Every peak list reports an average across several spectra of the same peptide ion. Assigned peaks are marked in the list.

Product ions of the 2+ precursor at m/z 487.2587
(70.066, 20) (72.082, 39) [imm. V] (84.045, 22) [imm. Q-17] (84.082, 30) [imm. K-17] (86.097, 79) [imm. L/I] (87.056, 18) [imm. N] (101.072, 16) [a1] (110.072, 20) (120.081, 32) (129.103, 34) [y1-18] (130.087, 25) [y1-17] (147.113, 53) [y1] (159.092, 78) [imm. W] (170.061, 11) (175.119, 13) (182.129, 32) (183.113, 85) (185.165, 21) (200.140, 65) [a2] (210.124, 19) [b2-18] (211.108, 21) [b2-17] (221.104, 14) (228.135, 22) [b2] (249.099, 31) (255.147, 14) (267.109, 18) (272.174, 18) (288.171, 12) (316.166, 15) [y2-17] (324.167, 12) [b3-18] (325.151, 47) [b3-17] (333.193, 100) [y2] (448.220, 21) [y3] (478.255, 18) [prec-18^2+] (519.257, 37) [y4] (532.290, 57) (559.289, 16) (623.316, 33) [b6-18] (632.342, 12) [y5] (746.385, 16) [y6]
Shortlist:
#1 QVNLADWK | 0.99
Modifications: none
Bond coverage: 6 of 7
Protein match: Protein TrbB (trbB, P18035)
Species: Escherichia coli

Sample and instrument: Sample organism: Escherichia coli. The technique used to fragment the peptides was HCD.